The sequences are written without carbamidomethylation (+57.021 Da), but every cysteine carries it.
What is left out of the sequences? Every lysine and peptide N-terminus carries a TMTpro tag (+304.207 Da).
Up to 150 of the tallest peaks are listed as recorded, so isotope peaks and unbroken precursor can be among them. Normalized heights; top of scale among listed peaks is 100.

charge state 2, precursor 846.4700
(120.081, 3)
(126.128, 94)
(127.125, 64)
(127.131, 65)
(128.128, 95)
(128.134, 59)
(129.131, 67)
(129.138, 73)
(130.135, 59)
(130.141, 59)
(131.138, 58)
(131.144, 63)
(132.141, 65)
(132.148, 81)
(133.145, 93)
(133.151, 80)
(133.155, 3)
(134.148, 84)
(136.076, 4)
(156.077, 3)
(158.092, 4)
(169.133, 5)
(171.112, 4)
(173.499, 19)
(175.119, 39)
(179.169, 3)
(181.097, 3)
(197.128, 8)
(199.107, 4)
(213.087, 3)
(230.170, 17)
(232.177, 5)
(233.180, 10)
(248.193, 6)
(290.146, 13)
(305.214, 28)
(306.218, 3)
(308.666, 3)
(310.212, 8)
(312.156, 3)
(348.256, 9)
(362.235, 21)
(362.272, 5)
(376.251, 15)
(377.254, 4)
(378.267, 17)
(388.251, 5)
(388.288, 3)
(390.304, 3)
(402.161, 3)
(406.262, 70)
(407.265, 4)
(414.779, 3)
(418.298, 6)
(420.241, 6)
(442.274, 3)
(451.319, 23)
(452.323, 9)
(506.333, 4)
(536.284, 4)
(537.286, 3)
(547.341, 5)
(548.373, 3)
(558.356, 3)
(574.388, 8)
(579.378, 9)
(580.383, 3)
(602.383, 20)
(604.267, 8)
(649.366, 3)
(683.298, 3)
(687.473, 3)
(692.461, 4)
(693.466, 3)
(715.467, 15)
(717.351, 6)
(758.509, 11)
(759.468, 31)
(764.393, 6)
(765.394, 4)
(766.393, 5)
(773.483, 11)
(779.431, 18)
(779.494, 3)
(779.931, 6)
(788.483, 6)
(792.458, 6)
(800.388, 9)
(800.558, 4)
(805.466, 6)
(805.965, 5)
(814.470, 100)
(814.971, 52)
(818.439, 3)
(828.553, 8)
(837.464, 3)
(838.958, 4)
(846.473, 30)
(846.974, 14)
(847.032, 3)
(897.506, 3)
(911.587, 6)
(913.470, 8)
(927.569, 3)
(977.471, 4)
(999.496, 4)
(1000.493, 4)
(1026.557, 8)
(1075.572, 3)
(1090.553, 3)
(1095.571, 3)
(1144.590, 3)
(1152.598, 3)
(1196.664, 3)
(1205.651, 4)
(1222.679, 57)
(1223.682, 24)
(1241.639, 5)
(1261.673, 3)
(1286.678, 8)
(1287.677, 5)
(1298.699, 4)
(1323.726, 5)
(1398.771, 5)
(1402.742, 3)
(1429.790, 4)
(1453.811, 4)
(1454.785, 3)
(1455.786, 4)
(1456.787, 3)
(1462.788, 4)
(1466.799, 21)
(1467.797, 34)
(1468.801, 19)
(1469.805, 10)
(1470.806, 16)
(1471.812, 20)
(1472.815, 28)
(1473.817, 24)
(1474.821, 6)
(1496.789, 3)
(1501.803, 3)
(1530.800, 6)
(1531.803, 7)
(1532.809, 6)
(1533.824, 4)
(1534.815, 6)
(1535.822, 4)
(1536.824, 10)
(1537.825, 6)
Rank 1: TPVLLM(ox)LGQEDR
ID confidence: very high, 99%
Calculated monoisotopic mass: 1690.9248 Da
Explained intensity: 71%
Cleavages seen: 8 of 11
Source protein: Acylamino-acid-releasing enzyme (Apeh, P13676)
Location: 665-676
Neutral mass: 1690.925 Da
Marked peaks: 126.128 tag reporter, 127.125 tag reporter, 127.131 tag reporter, 128.128 tag reporter, 128.134 tag reporter, 129.131 tag reporter, 129.138 tag reporter, 130.135 tag reporter, 130.141 tag reporter, 131.138 tag reporter, 131.144 tag reporter, 132.141 tag reporter, 132.148 tag reporter, 133.145 tag reporter, 133.151 tag reporter, 133.155 tag reporter, 134.148 tag reporter, 158.092 y1-17, 175.119 y1, 290.146 y2, 305.214 cleaved tag, 306.218 cleaved tag+i, 310.212 internal PVL, 378.267 a1, 402.161 y3-17, 406.262 b1, 407.265 b1+i, 574.388 a3, 602.383 b3, 604.267 y5, 687.473 a4, 715.467 b4, 717.351 y6, 800.388 y7-64, 800.558 a5, 814.470 parent-64^2, 814.971 parent-64^2+i, 828.553 b5, 837.464 parent-18^2, 846.473 parent^2, 846.974 parent^2+i, 911.587 b6-64, 913.470 y8-64, 977.471 y8, 1026.557 y9-64, 1090.553 y9, 1222.679 y11-64, 1223.682 y11-64+i, 1286.678 y11, 1287.677 y11+i

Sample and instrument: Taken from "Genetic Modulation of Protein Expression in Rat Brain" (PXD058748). This one is from Rattus norvegicus. The sample: material: whole brain. Digestion enzyme: trypsin. Recorded with HCD fragmentation (instrument: Orbitrap Fusion).